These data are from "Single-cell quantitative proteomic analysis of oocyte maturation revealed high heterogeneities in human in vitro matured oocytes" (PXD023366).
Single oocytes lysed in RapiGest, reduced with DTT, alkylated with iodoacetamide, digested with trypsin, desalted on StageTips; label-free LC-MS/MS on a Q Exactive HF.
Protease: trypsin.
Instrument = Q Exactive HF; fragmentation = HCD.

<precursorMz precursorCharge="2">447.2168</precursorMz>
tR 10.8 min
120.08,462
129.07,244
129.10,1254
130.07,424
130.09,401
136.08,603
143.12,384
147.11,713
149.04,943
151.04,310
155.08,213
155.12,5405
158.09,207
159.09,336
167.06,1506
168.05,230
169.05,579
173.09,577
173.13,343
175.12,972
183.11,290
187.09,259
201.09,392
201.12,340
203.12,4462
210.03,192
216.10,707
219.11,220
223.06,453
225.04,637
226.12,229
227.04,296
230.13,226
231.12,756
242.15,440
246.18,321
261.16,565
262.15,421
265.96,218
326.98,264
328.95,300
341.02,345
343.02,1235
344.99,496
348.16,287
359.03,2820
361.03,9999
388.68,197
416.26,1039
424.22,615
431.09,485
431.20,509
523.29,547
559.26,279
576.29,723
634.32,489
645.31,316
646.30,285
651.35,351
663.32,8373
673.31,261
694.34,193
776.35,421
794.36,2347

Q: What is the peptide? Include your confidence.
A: VMSQWSR
ID confidence: confident

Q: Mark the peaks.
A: 158.09 = y1-NH3, 159.09 = immonium W, 175.12 = y1, 203.12 = a2, 231.12 = b2, 262.15 = y2, 388.68 = y6-H2O++, 431.20 = y3-NH3, 559.26 = y4-NH3, 576.29 = y4, 645.31 = y5-H2O, 646.30 = y5-NH3, 663.32 = y5, 776.35 = y6-H2O, 794.36 = y6

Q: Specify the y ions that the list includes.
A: y1, y2, y4, y5 and y6.

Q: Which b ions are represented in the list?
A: b2.